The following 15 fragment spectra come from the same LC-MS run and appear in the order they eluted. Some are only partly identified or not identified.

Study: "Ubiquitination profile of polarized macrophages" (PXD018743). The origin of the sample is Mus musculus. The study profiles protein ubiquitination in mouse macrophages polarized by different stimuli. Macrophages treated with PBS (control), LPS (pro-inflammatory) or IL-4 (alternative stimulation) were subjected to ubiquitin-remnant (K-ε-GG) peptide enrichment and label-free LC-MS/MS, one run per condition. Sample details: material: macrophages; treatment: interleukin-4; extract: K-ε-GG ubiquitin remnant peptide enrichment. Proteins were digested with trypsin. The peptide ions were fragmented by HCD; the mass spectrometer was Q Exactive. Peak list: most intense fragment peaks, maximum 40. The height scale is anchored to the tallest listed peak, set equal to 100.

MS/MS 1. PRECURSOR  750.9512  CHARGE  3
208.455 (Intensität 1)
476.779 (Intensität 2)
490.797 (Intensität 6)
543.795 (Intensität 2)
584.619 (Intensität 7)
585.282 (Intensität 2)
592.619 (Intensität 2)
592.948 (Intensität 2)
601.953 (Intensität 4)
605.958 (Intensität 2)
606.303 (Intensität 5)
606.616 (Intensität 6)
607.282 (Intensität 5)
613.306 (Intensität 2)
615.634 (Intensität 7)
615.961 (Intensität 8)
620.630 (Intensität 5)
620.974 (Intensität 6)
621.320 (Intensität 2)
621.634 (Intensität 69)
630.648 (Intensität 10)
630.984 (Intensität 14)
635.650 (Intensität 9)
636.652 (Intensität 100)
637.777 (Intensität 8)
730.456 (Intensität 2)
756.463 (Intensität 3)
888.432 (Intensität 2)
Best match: not identified

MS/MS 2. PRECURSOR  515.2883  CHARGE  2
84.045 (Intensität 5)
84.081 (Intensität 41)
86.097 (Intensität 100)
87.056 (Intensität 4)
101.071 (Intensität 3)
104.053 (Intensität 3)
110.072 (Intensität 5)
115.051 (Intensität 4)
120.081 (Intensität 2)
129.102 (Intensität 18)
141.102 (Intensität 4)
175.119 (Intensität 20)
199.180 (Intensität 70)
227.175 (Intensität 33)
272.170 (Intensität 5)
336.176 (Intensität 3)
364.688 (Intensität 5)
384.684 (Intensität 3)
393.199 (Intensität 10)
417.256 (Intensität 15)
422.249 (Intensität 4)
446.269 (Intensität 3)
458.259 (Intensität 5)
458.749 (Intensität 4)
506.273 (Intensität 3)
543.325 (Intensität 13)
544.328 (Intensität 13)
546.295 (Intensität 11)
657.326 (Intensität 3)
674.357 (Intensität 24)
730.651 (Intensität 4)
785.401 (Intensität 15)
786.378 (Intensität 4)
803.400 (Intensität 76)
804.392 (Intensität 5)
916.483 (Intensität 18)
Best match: LLEQEK[GG]R (very strong)
Formula: C43H76N14O15; Precursor error: +0.6 ppm; Bond coverage: 6 of 6; Protein's organism: Mus musculus; Order taken from the database: none
Peak identities: 175.119 = y1, 417.256 = y2, 546.295 = y3, 674.357 = y4, 803.400 = y5, 916.483 = y6, 458.749 = y6²⁺, 227.175 = b2, 657.326 = y4-NH3, 786.378 = y5-NH3, 393.199 = y5-H2O²⁺, 199.180 = a2, 84.045 = immonium E-H2O, 86.097 = immonium L/I, 101.071 = immonium Q

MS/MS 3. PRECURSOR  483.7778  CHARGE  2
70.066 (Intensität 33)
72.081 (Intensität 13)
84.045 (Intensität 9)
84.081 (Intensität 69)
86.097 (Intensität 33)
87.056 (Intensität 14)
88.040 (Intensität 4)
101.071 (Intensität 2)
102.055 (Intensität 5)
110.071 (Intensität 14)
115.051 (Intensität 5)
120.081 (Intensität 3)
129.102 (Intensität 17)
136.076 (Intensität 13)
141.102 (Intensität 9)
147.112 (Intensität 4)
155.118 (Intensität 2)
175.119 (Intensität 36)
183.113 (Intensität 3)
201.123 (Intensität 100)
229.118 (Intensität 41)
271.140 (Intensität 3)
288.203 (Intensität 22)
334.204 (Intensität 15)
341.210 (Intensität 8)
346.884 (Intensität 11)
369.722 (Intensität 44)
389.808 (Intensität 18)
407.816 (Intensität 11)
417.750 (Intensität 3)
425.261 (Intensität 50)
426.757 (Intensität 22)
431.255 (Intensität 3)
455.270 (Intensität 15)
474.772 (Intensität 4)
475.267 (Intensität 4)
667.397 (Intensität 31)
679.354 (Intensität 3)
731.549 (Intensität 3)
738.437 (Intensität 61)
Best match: DLAK[GG]HIR (strong)
Formula: C41H71N15O12; Precursor error: +0.4 ppm; Bond coverage: 5 of 6; Protein's organism: Mus musculus; Order taken from the database: D1-L2
Peak identities: 175.119 = y1, 288.203 = y2, 425.261 = y3, 667.397 = y4, 334.204 = y4²⁺, 738.437 = y5, 369.722 = y5²⁺, 229.118 = b2, 679.354 = b5, 417.750 = y6-NH3²⁺, 88.040 = a1, 201.123 = a2, 474.772 = p-H2O²⁺, 475.267 = p-NH3²⁺, 86.097 = immonium L/I, 110.071 = immonium H

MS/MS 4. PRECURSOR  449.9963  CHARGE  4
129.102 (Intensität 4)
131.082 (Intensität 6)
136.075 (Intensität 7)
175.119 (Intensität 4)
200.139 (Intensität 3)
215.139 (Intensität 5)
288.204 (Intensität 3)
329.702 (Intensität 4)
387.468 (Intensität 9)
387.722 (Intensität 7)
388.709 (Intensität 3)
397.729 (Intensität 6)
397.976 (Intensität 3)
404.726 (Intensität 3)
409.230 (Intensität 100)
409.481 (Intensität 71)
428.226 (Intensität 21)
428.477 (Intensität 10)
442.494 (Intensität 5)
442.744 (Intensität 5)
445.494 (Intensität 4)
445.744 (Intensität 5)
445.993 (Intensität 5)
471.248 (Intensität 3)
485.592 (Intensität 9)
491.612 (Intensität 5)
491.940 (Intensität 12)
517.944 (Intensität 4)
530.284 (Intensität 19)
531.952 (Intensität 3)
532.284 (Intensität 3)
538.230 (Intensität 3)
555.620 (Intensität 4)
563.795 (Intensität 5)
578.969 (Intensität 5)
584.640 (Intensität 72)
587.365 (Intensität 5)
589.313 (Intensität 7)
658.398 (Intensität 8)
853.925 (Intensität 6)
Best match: none found

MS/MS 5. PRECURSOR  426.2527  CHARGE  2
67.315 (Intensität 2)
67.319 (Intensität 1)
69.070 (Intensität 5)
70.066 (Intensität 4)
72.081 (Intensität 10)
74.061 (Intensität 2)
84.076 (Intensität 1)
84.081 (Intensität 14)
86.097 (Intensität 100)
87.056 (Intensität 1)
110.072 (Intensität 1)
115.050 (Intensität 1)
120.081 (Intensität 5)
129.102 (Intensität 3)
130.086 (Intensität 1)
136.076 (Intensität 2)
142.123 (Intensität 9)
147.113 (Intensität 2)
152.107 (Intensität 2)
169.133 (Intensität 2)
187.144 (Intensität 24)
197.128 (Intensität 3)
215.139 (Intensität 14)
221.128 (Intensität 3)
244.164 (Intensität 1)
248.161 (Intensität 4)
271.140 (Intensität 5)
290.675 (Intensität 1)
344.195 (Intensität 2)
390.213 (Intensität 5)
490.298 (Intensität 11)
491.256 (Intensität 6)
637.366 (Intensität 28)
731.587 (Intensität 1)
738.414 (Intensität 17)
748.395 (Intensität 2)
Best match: LTFGKGTK (strong)
Formula: C39H66N10O11; Precursor error: -0.5 ppm; Bond coverage: 5 of 7; Order taken from the database: G4-G6
Peak identities: 147.113 = y1, 248.161 = y2, 490.298 = y5, 637.366 = y6, 738.414 = y7, 215.139 = b2, 129.102 = y1-H2O, 130.086 = y1-NH3, 197.128 = b2-H2O, 344.195 = b3-H2O, 187.144 = a2, 390.213 = int FGKG, 74.061 = immonium T, 84.081 = immonium K-NH3, 86.097 = immonium L/I, 120.081 = immonium F

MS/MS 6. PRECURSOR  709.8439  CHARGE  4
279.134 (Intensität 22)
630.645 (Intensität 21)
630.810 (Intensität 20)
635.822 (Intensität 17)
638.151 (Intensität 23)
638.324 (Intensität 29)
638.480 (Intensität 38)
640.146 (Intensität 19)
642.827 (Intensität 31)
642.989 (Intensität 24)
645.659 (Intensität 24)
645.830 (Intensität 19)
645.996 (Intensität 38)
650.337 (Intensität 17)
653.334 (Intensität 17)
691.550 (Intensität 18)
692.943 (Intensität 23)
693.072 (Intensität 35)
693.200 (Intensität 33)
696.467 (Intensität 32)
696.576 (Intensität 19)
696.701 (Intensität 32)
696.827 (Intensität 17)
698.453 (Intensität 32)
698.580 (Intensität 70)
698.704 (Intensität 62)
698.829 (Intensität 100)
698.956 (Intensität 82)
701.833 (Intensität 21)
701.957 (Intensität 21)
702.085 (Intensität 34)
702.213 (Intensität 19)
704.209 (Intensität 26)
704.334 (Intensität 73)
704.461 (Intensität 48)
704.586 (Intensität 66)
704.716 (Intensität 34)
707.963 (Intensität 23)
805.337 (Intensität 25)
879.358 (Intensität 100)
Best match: unidentified

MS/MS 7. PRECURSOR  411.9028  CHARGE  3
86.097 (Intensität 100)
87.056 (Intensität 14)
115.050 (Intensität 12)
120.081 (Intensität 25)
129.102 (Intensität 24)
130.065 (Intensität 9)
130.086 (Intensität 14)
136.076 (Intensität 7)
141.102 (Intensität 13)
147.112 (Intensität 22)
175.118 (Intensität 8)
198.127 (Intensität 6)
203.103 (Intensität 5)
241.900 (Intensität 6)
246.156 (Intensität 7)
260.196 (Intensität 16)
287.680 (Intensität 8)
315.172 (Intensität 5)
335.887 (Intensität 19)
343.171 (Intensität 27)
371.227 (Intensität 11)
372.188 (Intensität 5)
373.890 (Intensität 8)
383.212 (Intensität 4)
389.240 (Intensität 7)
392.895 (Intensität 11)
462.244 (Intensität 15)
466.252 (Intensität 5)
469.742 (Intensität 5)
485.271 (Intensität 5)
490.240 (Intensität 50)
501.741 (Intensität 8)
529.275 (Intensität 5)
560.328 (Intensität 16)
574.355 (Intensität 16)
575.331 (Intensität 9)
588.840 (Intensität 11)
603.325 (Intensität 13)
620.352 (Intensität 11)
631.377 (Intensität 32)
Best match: RGEFIK[GG]EIK (strong)
Formula: C55H92N16O16; Precursor error: -0.9 ppm; Bond coverage: 6 of 8; Order taken from the database: R1-E3
Peak identities: 147.112 = y1, 260.196 = y2, 389.240 = y3, 631.377 = y4, 343.171 = b3, 490.240 = b4, 603.325 = b5, 129.102 = y1-H2O, 130.086 = y1-NH3, 371.227 = y3-H2O, 462.244 = a4, 575.331 = a5, 372.188 = int K[GG]E, 485.271 = int IK[GG]E, 86.097 = immonium L/I, 120.081 = immonium F

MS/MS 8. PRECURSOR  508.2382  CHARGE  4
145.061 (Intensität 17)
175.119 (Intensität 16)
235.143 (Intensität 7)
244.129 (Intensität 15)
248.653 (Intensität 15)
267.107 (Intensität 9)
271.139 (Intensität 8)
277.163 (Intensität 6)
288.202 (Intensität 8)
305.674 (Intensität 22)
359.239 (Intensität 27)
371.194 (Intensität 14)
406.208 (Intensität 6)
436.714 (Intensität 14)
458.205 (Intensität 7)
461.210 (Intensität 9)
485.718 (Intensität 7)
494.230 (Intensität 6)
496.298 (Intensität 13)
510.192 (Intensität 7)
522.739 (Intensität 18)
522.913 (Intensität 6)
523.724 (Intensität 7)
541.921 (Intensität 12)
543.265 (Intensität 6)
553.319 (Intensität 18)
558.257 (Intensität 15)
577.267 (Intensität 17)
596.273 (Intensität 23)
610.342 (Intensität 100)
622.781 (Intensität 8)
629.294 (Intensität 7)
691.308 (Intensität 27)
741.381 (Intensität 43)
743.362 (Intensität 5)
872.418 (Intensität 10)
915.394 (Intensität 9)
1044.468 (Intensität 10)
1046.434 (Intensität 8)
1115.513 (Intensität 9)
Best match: SGVYK[GG]HEAGDMMGGHAIR (very strong)
Formula: C84H132N28O27S2; Precursor error: -1.0 ppm; Bond coverage: 16 of 17; Protein's organism: Mus musculus; Order taken from the database: S1-G2
Peak identities: 175.119 = y1, 288.202 = y2, 359.239 = y3, 496.298 = y4, 248.653 = y4²⁺, 553.319 = y5, 277.163 = y5²⁺, 610.342 = y6, 305.674 = y6²⁺, 741.381 = y7, 371.194 = y7²⁺, 872.418 = y8, 436.714 = y8²⁺, 494.230 = y9²⁺, 1044.468 = y10, 522.739 = y10²⁺, 1115.513 = y11, 558.257 = y11²⁺, 622.781 = y12²⁺, 691.308 = y13²⁺, 461.210 = y13³⁺, 541.921 = y14³⁺, 596.273 = y15³⁺, 629.294 = y16³⁺, 145.061 = b2, 244.129 = b3, 485.718 = y9-NH3²⁺, 267.107 = int HE, 406.208 = int YK[GG], 543.265 = int YK[GG]H

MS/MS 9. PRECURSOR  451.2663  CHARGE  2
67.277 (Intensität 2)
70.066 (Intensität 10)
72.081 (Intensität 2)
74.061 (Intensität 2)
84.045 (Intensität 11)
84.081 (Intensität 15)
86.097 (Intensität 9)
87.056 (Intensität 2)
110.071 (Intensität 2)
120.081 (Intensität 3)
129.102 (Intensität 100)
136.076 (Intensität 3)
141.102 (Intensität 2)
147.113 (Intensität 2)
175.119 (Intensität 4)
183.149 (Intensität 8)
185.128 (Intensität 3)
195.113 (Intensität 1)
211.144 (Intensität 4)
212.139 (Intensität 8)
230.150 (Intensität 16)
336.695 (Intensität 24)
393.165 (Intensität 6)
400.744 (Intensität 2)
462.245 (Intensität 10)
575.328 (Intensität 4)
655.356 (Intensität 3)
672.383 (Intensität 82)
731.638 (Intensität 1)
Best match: no peptide assigned

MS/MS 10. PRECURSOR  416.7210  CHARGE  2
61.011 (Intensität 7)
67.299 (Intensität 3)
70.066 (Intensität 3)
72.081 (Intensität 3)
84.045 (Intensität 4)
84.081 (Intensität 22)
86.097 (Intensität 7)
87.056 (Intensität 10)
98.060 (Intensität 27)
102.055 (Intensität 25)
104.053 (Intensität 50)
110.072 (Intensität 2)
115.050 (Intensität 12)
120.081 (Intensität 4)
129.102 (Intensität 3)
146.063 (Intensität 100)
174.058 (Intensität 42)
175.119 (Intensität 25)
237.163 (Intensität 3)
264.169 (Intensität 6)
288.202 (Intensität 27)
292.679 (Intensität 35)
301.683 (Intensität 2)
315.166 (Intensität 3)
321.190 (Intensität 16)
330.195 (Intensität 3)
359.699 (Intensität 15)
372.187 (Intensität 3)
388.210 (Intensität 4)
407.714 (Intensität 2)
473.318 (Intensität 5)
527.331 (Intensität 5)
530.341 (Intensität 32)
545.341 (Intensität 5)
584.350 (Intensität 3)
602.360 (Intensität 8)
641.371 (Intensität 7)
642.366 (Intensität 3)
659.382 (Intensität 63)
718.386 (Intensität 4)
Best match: [Acetyl]-MGQSVLR (weak)
Peak identities: 175.119 = y1, 288.202 = y2, 602.360 = y5, 301.683 = y5²⁺, 659.382 = y6, 330.195 = y6²⁺, 174.058 = b1, 584.350 = y5-H2O, 292.679 = y5-H2O²⁺, 641.371 = y6-H2O, 321.190 = y6-H2O²⁺, 146.063 = a1, 407.714 = p-H2O²⁺, 315.166 = int QSV, 372.187 = int GQSV, 72.081 = immonium V, 84.045 = immonium Q-NH3, 86.097 = immonium L/I, 104.053 = immonium M

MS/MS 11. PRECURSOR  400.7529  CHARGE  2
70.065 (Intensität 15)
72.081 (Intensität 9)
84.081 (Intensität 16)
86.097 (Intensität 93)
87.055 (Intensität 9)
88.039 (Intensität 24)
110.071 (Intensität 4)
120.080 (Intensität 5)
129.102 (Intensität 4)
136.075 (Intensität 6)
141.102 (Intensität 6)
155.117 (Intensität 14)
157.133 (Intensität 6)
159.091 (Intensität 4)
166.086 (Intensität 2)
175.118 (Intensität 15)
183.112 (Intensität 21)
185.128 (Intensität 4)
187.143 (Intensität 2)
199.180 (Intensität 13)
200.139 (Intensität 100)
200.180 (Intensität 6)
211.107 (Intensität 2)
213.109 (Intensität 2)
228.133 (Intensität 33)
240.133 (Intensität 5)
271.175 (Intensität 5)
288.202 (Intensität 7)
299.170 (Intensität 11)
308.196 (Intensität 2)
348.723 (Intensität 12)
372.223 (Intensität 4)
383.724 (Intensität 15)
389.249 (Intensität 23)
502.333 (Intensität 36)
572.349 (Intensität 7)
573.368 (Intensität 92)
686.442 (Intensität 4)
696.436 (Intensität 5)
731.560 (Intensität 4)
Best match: NLAITLR (strong)
Formula: C35H65N11O10; Precursor error: -0.4 ppm; Bond coverage: 5 of 6; Order taken from the database: N1-L2
Peak identities: 175.118 = y1, 288.202 = y2, 389.249 = y3, 502.333 = y4, 573.368 = y5, 228.133 = b2, 299.170 = b3, 372.223 = y3-NH3, 211.107 = b2-NH3, 87.055 = a1, 200.139 = a2, 271.175 = a3, 157.133 = int LA-CO, 185.128 = int LA, 86.097 = immonium L/I

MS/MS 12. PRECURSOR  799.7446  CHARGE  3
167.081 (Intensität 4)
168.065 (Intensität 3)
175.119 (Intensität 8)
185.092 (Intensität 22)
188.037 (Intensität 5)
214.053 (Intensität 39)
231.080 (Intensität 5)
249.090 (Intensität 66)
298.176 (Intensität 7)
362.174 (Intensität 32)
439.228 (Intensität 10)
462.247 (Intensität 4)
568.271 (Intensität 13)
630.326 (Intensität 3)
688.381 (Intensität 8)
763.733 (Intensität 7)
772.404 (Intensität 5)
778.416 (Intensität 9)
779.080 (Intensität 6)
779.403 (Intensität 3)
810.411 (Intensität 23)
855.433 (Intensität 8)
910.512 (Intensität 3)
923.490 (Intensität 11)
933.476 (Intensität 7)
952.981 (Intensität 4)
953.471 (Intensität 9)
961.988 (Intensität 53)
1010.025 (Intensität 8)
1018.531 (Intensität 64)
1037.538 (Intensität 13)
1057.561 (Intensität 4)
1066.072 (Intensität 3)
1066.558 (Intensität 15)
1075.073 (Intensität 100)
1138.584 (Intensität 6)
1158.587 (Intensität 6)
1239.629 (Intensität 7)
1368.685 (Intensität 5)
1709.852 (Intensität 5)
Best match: no peptide assigned

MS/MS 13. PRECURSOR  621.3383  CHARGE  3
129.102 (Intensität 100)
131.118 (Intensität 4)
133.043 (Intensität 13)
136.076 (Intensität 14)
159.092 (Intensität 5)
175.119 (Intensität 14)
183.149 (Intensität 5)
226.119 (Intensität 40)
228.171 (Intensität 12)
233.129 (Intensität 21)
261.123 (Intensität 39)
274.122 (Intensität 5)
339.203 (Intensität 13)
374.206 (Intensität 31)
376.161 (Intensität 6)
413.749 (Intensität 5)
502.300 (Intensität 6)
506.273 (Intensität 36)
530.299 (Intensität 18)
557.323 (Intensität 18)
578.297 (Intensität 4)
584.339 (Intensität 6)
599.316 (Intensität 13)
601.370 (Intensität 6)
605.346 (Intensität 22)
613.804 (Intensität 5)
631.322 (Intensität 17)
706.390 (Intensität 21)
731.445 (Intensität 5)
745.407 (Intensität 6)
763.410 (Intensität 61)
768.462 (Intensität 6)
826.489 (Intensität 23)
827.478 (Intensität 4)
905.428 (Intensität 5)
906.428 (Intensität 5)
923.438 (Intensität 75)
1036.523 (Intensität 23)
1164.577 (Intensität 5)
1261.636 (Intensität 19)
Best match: no confident match

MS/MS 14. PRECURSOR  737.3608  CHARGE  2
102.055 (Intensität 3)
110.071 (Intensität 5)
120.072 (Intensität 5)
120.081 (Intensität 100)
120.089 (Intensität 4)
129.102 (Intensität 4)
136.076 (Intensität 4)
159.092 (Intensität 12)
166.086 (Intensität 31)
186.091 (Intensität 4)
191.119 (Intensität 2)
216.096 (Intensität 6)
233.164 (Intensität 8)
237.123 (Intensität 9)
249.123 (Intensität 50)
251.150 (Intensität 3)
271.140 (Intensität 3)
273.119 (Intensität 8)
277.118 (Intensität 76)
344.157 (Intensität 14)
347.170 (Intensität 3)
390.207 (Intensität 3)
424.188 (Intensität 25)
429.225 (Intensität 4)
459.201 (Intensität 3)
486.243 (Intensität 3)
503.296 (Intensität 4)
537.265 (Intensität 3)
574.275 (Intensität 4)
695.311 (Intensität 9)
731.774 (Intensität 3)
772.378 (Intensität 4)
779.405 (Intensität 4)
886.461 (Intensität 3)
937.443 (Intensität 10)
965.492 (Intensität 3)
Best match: not identified

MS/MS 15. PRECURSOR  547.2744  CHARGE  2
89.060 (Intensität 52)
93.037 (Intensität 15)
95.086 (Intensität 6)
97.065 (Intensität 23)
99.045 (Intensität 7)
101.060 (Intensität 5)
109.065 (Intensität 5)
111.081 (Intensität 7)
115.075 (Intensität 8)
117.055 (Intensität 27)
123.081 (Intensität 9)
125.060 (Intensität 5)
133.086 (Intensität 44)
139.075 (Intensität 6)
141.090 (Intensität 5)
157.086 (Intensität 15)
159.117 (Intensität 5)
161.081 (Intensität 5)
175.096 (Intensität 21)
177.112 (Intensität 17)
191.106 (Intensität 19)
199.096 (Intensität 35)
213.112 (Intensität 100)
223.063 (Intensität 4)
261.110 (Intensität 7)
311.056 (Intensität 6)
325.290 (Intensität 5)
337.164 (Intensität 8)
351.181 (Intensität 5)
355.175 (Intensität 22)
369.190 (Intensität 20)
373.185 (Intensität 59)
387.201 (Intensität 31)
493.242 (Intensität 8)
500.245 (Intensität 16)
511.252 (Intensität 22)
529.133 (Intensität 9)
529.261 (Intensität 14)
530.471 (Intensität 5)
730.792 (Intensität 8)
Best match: not identified